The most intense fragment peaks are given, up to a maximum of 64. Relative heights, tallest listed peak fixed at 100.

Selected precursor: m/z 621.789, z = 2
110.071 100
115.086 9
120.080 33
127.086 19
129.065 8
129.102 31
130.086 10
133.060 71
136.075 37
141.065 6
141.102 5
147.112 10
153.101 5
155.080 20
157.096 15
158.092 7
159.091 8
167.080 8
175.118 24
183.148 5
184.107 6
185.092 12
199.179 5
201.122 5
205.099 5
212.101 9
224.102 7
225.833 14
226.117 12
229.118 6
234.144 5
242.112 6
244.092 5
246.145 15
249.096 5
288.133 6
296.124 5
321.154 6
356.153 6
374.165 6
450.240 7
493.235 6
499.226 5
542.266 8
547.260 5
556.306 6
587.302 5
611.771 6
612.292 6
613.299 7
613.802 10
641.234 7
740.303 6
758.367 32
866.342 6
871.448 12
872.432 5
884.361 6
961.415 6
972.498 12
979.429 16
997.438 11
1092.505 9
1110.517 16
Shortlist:
1. ENEMHVGSLLN, high
PTMs: none
Chemical formula: C51H83N15O19S
Monoisotopic mass: 1241.5710 Da
Intensity explained: 35%
Bond coverage: 6 of 10
Protein: AT-rich interactive domain-containing protein 2 (ARID2, Q68CP9)
Taxon: Homo sapiens
Marked peaks:
* 110.071 = Imm-H
* 133.060 = y1
* 979.429 = b9-H2O
* 1110.517 = b10
* 246.145 = y2
* 997.438 = b9
* 1092.505 = b10-H2O
* 641.234 = b5
* 740.303 = b6
* 884.361 = b8
* 229.118 = y2-NH3
* 866.342 = b8-H2O
* 499.226 = b9++
* 244.092 = b2

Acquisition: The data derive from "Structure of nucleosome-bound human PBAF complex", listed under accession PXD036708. The sample originates from Homo sapiens. Conditions of this sample: strain: Expi293F; material: purified recombinant PBAF complex bound to acetylated nucleosome; treatment: DSS cross-linking with ADP-BeF3. Protein digestion was performed with trypsin. MS instrument: Q Exactive | fragmentation: HCD.